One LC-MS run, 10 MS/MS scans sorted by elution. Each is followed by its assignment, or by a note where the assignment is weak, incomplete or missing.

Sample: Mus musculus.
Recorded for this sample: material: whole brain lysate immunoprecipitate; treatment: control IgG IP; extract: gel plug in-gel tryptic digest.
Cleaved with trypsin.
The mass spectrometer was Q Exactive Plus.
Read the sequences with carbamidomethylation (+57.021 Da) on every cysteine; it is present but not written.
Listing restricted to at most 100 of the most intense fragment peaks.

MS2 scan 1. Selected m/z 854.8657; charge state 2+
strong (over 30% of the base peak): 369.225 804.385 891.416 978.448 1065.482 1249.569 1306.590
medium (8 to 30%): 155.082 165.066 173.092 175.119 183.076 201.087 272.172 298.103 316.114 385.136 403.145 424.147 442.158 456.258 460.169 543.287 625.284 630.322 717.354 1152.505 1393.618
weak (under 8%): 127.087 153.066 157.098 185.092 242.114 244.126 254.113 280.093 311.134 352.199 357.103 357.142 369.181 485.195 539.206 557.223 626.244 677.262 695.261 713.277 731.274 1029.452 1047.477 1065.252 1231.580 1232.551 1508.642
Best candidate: (ac)-ASDSGPSSSSSSSSSPPR
Estimated confidence: 0.85
Close rivals: anything else [0.15]
Modifications: acetylation on the N-terminus | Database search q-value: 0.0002 | Residues whose order the peaks leave open: A1-S2
Assigned peaks: 127.087: internal-GP-CO; 155.082: internal-GP; 157.098: internal-PS-CO; 173.092: a2; 175.119: y1; 183.076: b2-H2O; 185.092: internal-PS; 201.087: b2; 242.114: internal-SGP; 272.172: y2; 298.103: b3-H2O; 316.114: b3; 352.199: y3-NH3; 357.142: internal-DSGP; 369.225: y3; 385.136: b4-H2O; 403.145: b4; 442.158: b5-H2O; 456.258: y4; 460.169: b5; 539.206: b6-H2O; 543.287: y5; 557.223: b6; 625.284: y13²⁺; 626.244: b7-H2O; 630.322: y6; 713.277: b8-H2O; 717.354: y7; 804.385: y8; 891.416: y9; 978.448: y10; 1047.477: y11-H2O; 1065.482: y11; 1152.505: y12; 1232.551: y13-NH3; 1249.569: y13; 1306.590: y14; 1393.618: y15; 1508.642: y16

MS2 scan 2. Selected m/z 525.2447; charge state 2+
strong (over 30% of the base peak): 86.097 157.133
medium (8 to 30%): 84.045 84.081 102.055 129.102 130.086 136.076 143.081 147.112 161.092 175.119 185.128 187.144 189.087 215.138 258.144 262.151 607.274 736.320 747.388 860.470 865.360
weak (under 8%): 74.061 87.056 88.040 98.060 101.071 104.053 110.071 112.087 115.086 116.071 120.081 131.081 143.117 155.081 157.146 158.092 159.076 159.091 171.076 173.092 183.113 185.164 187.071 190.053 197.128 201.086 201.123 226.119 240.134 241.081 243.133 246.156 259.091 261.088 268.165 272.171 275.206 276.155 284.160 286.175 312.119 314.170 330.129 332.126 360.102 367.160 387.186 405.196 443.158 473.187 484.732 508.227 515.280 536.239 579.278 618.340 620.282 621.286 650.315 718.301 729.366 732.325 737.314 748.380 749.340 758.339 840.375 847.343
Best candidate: ALEEAMEQ(deam)K
Estimated confidence: 0.99
Modifications: deamidation on Q8 | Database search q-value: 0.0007 | Residues whose order the peaks leave open: A1-L2
Assigned peaks: 84.045: imm(E-H2O); 84.081: imm(K-NH3); 86.097: imm(L/I); 102.055: imm(E); 104.053: imm(M); 129.102: y1-H2O; 130.086: y1-NH3; 147.112: y1; 157.133: a2; 173.092: internal-EA-CO; 185.128: b2; 201.086: internal-EA; 215.138: internal-LE-CO; 241.081: internal-EE-H2O; 243.133: internal-LE; 258.144: y2-H2O; 259.091: internal-EE; 261.088: internal-ME; 276.155: y2; 286.175: a3; 312.119: internal-EEA-H2O; 314.170: b3; 330.129: internal-EEA; 332.126: internal-EAM; 387.186: y3-H2O; 405.196: y3; 536.239: y4; 607.274: y5; 718.301: y6-H2O; 736.320: y6; 847.343: y7-H2O; 865.360: y7

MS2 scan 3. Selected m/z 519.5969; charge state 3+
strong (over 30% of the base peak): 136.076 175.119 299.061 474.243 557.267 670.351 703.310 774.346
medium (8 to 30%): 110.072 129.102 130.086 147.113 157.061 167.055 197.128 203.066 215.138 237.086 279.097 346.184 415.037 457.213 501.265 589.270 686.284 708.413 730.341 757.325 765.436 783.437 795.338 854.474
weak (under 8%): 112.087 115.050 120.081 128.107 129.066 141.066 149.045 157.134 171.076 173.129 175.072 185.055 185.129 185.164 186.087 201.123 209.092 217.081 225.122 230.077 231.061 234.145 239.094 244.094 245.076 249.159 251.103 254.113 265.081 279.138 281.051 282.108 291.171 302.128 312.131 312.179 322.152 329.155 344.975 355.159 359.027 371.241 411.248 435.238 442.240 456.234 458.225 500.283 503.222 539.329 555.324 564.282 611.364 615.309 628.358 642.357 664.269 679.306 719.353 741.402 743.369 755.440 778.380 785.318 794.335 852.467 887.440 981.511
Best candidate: N(deam)GRVEIIANDQGNR
Estimated confidence: 0.90
Modifications: deamidation on N1 | Residues whose order the peaks leave open: N1-R3, V4-E5, G12-N13
Assigned peaks: 112.087: imm(R-NH3); 157.134: internal-IA-CO; 175.119: y1; 185.129: internal-IA; 186.087: internal-AN; 230.077: internal-ND; 244.094: internal-DQ; 279.138: b5²⁺; 312.131: b3-NH3; 329.155: b3; 346.184: y3; 442.240: internal-GRVE; 456.234: y4-H2O; 457.213: y4-NH3; 474.243: y4; 557.267: b5; 589.270: y5; 642.357: a6; 670.351: b6; 686.284: y6-NH3; 703.310: y6; 755.440: a7; 757.325: y7-NH3; 774.346: y7; 783.437: b7; 854.474: b8; 887.440: y8

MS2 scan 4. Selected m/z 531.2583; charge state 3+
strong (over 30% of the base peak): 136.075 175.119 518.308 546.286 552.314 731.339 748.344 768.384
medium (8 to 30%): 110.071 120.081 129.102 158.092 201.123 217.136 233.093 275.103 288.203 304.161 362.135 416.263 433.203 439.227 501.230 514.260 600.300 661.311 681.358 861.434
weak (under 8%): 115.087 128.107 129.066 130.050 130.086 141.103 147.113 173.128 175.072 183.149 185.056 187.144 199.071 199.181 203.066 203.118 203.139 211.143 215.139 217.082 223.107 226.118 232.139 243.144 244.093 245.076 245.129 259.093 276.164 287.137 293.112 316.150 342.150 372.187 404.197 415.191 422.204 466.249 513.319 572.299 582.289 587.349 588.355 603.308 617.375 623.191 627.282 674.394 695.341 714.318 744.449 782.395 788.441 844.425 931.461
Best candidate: NKQ(deam)EVMISDLEER
Estimated confidence: 0.85
Close rivals: N(deam)KQEVMISDLEER [0.15]
Positional isomers that this scan does not fully resolve.
Modifications: deamidation on Q3 | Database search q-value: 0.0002 | Residues whose order the peaks leave open: N1-K2
Assigned peaks under the best match: 158.092: y1-NH3; 173.128: internal-IS-CO; 175.072: internal-SD-CO; 175.119: y1; 185.056: internal-SD-H2O; 201.123: internal-IS; 203.066: internal-SD; 217.136: internal-MI-CO; 226.118: b2-NH3; 243.144: b2; 245.129: internal-MI; 259.093: internal-Q(deam)E; 287.137: y2-NH3; 304.161: y2; 316.150: internal-ISD; 372.187: b3; 415.191: y3-H2O; 433.203: y3; 501.230: b4; 546.286: y4; 572.299: a5; 582.289: b5-H2O; 600.300: b5; 661.311: y5; 714.318: b6-NH3; 731.339: b6; 748.344: y6; 844.425: b7; 861.434: y7; 931.461: b8

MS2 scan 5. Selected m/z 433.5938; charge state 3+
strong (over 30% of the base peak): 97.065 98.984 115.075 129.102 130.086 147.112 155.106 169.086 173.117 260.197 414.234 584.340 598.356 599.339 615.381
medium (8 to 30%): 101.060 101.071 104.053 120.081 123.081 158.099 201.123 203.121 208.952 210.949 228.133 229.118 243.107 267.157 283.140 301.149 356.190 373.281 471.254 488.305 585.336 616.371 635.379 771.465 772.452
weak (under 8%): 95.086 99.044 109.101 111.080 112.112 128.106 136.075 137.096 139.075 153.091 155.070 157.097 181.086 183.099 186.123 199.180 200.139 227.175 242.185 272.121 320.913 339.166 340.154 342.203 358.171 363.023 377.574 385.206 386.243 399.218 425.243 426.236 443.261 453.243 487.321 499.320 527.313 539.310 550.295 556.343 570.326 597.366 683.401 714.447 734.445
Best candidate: GKDLIGVQN(deam)LLK
Estimated confidence: 0.90
Close rivals: GKDLIGVQ(deam)NLLK [0.05]
Positional isomers that this scan does not fully resolve.
Modifications: deamidation on N9 | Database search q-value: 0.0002 | Residues whose order the peaks leave open: G1-K2
Assigned peaks under the best match: 101.071: imm(Q); 129.102: y1-H2O; 130.086: y1-NH3; 147.112: y1; 186.123: b2; 242.185: y2-H2O; 260.197: y2; 283.140: b3-H2O; 301.149: b3; 342.203: b7²⁺; 373.281: y3; 414.234: b4; 488.305: y4; 499.320: a5; 527.313: b5; 556.343: a6; 584.340: b6; 599.339: y5-NH3; 616.371: y5; 683.401: b7; 772.452: y7

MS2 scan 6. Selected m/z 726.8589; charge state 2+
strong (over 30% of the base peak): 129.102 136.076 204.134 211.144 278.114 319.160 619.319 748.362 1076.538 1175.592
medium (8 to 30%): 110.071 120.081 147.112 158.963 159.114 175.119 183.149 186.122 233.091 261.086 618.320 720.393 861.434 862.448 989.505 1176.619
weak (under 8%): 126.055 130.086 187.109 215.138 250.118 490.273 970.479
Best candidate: YNVSQLEEW(ox)LR
Estimated confidence: 0.75
Close rivals: anything else [0.25]
Assigned peaks: 136.076: imm(Y); 159.114: internal-VS-CO; 175.119: y1; 187.109: internal-VS; 250.118: a2; 261.086: b2-NH3; 278.114: b2; 490.273: y3; 619.319: y4; 748.362: y5; 861.434: y6; 989.505: y7; 1076.538: y8; 1175.592: y9

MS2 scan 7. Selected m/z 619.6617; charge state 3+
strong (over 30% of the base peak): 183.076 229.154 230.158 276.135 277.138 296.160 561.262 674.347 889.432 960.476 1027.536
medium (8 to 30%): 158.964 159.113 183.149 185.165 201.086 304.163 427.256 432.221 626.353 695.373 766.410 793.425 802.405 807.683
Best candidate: (ac)-ASLLQASALASQLEQER
Estimated confidence: 0.85
Close rivals: anything else [0.15]
Modifications: acetylation on the N-terminus | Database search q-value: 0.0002 | Residues whose order the peaks leave open: A1-S2, Q5-A6, S7-L9, E16-R17
Assigned peaks: 183.076: b2-H2O; 201.086: b2; 296.160: b3-H2O; 304.163: y2; 427.256: b4; 432.221: y3; 561.262: y4; 626.353: b6; 674.347: y5; 695.373: b7-H2O; 766.410: b8-H2O; 802.405: y6; 889.432: y7; 960.476: y8

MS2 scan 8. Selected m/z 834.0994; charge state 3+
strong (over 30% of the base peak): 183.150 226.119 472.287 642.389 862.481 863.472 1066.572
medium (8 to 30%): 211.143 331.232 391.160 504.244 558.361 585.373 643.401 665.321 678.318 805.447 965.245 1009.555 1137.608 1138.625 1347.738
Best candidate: STAPTPQPGTGGTPLAGFGYGLPISR
Estimated confidence: 0.90
Modifications: none | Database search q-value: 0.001 | Peptide ends: one end was not made by the enzyme | Residues whose order the peaks leave open: S1-T13, P14-L15, P23-R26
Assigned peaks: 183.150: internal-PL-CO; 211.143: internal-PL; 226.119: internal-PQ; 472.287: y4; 585.373: y5; 642.389: y6; 665.321: b7-H2O; 805.447: y7; 862.481: y8; 1009.555: y9; 1066.572: y10; 1137.608: y11; 1347.738: y13

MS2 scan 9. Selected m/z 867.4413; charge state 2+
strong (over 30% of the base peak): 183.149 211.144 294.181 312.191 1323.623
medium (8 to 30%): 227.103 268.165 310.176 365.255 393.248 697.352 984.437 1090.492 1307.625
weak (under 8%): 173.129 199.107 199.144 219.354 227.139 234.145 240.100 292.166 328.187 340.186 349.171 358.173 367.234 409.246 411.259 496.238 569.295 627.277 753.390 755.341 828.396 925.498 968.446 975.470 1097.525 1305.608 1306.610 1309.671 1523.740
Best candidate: (+26)-ALTVPELTQQMFDSK
Estimated confidence: 0.90
Modifications: an acetaldehyde adduct on the N-terminus | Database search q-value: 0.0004 | Residues whose order the peaks leave open: A1-L2, P5-E6, T8-Q9, S14-K15
Assigned peaks: 183.149: a2; 199.107: internal-PE-CO; 211.144: b2; 227.103: internal-PE; 234.145: y2; 294.181: b3-H2O; 312.191: b3; 340.186: internal-PEL; 349.171: y3; 358.173: internal-TQQ; 393.248: b4-H2O; 411.259: b4; 496.238: y4; 569.295: internal-PELTQ; 627.277: y5; 697.352: internal-PELTQQ; 755.341: y6; 984.437: y8; 1097.525: y9; 1305.608: y11-H2O; 1306.610: y11-H2O iso1; 1323.623: y11; 1523.740: y13

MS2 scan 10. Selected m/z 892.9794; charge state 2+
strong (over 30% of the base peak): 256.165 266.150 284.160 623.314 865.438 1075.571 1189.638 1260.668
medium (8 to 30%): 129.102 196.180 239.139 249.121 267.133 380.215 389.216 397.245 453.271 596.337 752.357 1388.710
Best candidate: (ac)-QLLQANPILESFGNAK
Estimated confidence: 0.50
Close rivals: anything else [0.50]
Assigned peaks: 129.102: y1-H2O; 256.165: a2; 266.150: b2-H2O; 267.133: b2-NH3; 284.160: b2; 380.215: b3-NH3; 389.216: y4; 397.245: b3; 453.271: internal-PILE; 596.337: b5; 623.314: y6; 752.357: y7; 865.438: y8; 1075.571: y10; 1189.638: y11; 1260.668: y12; 1388.710: y13